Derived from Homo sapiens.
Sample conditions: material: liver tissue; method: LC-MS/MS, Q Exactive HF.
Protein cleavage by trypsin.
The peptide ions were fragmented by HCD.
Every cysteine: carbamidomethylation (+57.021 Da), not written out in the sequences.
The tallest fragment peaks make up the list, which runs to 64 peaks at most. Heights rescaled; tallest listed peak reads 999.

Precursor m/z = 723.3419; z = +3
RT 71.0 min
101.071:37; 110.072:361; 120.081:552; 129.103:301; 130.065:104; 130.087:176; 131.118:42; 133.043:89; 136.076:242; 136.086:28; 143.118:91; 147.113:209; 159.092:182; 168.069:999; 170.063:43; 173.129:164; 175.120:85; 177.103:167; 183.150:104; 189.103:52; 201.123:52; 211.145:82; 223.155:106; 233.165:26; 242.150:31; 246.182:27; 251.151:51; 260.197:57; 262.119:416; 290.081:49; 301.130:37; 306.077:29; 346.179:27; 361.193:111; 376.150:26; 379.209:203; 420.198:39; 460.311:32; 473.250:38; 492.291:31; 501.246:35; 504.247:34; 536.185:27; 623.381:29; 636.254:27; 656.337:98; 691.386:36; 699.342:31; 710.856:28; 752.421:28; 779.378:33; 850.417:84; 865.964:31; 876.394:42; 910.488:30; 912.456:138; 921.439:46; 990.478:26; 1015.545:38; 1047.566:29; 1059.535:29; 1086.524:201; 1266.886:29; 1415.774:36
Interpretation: SIYHFGNTSTFCEYTVIK picked at isotope +1
How sure: low
Other contenders: SIYHFGN[Deamidated]TSTFCEYTVIK [very low]
Observed mass: 2167.004 Da (M+1 peak)
Peak assignments (first sequence): 120.081 imm(F), 110.072 imm(H), 129.103 y1-H2O, 136.076 imm(Y), 147.113 y1, 130.087 y1-NH3, 173.129 a2, 912.456 y7, 133.043 imm(C(cam)), 260.197 y2, 201.123 b2, 473.250 a4, 501.246 b4, 460.311 y4, 1059.535 y8, 623.381 y5, 752.421 y6, 346.179 b3-H2O